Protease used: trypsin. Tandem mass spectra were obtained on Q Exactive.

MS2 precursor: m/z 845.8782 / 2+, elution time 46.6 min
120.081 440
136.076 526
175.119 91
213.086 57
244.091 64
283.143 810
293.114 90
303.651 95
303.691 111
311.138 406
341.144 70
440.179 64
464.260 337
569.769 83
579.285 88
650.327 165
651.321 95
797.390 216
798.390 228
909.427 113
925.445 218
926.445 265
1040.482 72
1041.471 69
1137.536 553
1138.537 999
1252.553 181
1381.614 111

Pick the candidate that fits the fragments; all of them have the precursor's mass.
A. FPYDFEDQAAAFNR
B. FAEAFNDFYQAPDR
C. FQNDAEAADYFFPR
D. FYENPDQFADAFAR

Option: D; peptide: FYENPDQFADAFAR.

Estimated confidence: 99%
Annotated peaks: 283.14 a2; 1137.54 y10; 136.08 imm. Y; 120.08 imm. F; 311.14 b2; 464.26 y4; 925.45 y8; 797.39 y7; 650.33 y6; 175.12 y1; 293.11 YE internal; 579.29 y5; 1040.48 y9; 341.14 ENP internal; 244.09 EN internal; 440.18 b3; 213.09 PD internal